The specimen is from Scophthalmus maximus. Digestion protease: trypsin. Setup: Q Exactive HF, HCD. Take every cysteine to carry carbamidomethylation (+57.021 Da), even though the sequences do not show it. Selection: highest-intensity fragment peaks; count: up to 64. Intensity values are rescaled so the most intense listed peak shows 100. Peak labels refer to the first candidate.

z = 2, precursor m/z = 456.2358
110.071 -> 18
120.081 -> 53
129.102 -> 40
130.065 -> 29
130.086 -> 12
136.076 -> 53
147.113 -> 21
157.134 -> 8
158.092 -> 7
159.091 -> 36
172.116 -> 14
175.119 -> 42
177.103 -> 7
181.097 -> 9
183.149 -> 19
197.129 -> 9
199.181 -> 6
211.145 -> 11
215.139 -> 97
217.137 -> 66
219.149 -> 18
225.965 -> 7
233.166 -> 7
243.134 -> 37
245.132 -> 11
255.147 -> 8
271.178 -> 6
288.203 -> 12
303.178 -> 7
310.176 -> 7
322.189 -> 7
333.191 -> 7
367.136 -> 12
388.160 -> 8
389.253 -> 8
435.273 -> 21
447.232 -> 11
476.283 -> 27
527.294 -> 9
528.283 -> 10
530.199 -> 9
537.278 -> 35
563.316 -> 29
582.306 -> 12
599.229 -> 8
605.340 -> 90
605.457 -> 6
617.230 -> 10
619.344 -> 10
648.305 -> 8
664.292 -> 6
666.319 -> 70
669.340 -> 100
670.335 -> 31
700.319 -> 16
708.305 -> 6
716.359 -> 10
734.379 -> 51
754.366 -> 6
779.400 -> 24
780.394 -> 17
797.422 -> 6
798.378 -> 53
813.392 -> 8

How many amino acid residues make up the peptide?
7 residues in total.

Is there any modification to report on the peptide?
Yes, report oxidation on M4.

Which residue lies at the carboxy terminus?
Residue: arginine (R).

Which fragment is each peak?
175.119 [y1] | 288.203 [y2] | 435.273 [y3] | 582.306 [y4] | 669.340 [y5] | 798.378 [y6] | 243.134 [b2] | 158.092 [y1-NH3] | 271.178 [y2-NH3] | 605.340 [y5-CH4SO] | 734.379 [y6-CH4SO] | 215.139 [a2] | 447.232 [prec-H2O++] | 120.081 [imm(F)]

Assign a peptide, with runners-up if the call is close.
LESM[+15.9949]FLR
Est. probability: 99%

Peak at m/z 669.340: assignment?
m/z 669.340 corresponds to y5, i.e. the last 5 residues (SMFLR), charge 1+.

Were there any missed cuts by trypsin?
No.